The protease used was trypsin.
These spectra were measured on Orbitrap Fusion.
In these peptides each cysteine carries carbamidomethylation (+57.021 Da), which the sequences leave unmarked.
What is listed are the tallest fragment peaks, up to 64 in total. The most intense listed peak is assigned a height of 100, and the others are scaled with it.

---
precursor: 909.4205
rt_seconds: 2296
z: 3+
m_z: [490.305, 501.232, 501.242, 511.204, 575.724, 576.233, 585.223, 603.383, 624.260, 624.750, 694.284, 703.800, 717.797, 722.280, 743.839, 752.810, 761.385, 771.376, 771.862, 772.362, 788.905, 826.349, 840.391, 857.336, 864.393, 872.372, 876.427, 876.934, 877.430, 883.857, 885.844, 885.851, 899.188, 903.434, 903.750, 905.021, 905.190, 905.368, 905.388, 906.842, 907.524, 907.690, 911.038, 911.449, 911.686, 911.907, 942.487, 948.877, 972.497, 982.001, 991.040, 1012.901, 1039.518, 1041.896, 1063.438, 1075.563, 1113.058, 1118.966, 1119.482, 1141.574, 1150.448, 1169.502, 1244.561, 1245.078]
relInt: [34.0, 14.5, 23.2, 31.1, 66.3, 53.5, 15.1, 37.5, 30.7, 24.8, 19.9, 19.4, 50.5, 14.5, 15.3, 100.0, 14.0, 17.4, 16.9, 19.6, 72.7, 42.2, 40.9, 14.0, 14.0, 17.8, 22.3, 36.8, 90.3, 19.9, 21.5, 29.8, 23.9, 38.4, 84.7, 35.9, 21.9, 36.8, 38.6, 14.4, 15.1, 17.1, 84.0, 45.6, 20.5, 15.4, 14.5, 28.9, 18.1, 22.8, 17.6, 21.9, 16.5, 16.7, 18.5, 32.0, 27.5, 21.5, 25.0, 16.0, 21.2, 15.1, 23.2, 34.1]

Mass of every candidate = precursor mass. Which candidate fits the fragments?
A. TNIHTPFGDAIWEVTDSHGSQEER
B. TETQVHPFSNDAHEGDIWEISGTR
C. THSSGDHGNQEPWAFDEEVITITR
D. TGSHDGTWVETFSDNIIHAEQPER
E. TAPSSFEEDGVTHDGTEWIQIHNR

Final answer: C, THSSGDHGNQEPWAFDEEVITITR. Count the b and y ions that match: 1 for A, 0 for B, 17 for C, 0 for D and 0 for E.

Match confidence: 0.99
Identified fragments: 752.81: b14++ | 903.75: parent-NH3+++ | 788.91: y13++ | 575.72: b11++ | 826.35: b15++ | 903.43: parent-H2O+++ | 603.38: y5 | 490.31: y4 | 1075.56: y9 | 511.20: b10++ | 624.26: b12++ | 1244.56: y22++ | 1012.90: b18++ | 1118.97: b20++ | 1150.45: b11 | 694.28: a7 | 883.86: b16++ | 585.22: b6 | 1169.50: b21++ | 722.28: b7